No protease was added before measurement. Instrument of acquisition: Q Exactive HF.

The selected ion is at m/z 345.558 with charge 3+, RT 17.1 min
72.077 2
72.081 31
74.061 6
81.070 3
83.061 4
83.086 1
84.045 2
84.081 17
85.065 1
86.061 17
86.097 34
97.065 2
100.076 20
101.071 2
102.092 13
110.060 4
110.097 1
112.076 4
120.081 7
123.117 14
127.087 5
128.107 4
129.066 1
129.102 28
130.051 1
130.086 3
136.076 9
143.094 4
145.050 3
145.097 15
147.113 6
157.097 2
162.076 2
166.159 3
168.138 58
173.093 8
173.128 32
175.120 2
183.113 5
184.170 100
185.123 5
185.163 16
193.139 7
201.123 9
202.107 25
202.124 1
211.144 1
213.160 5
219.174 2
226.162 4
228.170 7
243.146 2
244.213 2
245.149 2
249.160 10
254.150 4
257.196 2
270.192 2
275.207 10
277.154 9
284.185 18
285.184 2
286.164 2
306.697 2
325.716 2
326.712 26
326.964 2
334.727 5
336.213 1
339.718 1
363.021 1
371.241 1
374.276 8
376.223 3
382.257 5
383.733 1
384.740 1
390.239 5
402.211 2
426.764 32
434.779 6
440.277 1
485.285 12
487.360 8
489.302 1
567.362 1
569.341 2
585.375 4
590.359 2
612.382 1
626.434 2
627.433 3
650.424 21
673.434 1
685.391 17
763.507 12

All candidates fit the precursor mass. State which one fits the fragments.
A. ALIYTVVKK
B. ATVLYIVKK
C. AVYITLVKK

Which one? B, ATVLYIVKK.

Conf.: 0.99
Peak assignments: y(1) 147.113 | y(1)++ 74.061 | y(2) 275.207 | y(3) 374.276 | y(4) 487.360 | y(5) 650.424 | y(5)++ 325.716 | y(6) 763.507 | y(6)++ 382.257 | b(2) 173.093 | y(1)-H2O 129.102 | y(1)-NH3 130.086 | y(2)-H2O 257.196 | b(3)-H2O 254.150 | a(2) 145.097 | int(VLY) 376.223 | int(LYI) 390.239 | imm V 72.081 | imm K-NH3 84.081 | imm L/I 86.097 | imm Y 136.076